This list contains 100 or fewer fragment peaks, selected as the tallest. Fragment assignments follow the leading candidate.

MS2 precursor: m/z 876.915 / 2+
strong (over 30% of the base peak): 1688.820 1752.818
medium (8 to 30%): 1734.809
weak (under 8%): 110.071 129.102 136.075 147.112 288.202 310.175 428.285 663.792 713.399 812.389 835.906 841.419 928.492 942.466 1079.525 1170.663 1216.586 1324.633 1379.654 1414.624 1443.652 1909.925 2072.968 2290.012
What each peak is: nothing assigned
Putative peptide: unassigned

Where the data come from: Species: Mus musculus. Experimental condition: material: CD4+ effector T cells; extract: Strep-Tactin affinity purification of PD-1 complexes. Proteins were cut into peptides with trypsin. Mass spectrometer: Orbitrap Fusion Lumos. Peaks come from MaxQuant's processed lists, in which most multiply charged fragments are given as 1+.